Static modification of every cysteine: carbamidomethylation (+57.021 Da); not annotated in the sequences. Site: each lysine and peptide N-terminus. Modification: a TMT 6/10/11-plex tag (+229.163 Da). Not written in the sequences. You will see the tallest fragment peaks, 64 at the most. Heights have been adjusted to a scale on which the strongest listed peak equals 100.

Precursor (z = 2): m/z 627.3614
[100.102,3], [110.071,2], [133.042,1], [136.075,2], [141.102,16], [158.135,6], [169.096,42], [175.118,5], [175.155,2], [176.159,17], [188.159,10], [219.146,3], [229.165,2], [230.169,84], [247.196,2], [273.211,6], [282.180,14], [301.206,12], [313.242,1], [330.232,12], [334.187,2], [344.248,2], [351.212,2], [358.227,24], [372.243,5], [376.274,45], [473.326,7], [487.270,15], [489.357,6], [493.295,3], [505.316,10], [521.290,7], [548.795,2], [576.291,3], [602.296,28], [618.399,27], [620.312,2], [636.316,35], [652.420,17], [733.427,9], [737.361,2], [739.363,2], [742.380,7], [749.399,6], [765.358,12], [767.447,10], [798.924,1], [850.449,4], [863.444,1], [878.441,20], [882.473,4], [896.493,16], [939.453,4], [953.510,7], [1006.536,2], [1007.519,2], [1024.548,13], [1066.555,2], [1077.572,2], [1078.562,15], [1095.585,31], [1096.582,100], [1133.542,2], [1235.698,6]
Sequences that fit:
* AADDYIK	0.99
Elemental formula: C51[13C]8H94N10[15N]2O17 | Theoretical neutral mass: 1252.7069 Da | Error: +1.1 ppm | Explained intensity: 37% | Bonds covered: 6 of 6 | From protein: Uncharacterized protein (NEMVEDRAFT_v1g242083, A7S0Z5) | Organism: Nematostella vectensis | Neutral mass: 1252.708 Da
Explained peaks:
[100.102,3] none, [110.071,2] none, [133.042,1] none, [136.075,2] imm Y, [141.102,16] none, [158.135,6] none, [169.096,42] none, [175.118,5] none, [175.155,2] none, [176.159,17] none, [188.159,10] none, [219.146,3] none, [229.165,2] none, [230.169,84] cleaved tag, [247.196,2] none, [273.211,6] a1, [282.180,14] none, [301.206,12] b1, [313.242,1] none, [330.232,12] none, [334.187,2] none, [344.248,2] a2, [351.212,2] none, [358.227,24] none, [372.243,5] b2, [376.274,45] y1, [473.326,7] none, [487.270,15] b3, [489.357,6] y2, [493.295,3] none, [505.316,10] none, [521.290,7] none, [548.795,2] none, [576.291,3] none, [602.296,28] b4, [618.399,27] none, [620.312,2] none, [636.316,35] none, [652.420,17] y3, [733.427,9] none, [737.361,2] a5, [739.363,2] none, [742.380,7] none, [749.399,6] none, [765.358,12] b5, [767.447,10] y4, [798.924,1] none, [850.449,4] a6, [863.444,1] none, [878.441,20] b6, [882.473,4] y5, [896.493,16] none, [939.453,4] none, [953.510,7] y6, [1006.536,2] none, [1007.519,2] none, [1024.548,13] none, [1066.555,2] none, [1077.572,2] none, [1078.562,15] none, [1095.585,31] none, [1096.582,100] none, [1133.542,2] none, [1235.698,6] none

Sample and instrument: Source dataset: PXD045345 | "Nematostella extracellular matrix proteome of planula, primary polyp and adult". Derived from Nematostella vectensis. The protease used was trypsin. The measurements were made on Q Exactive.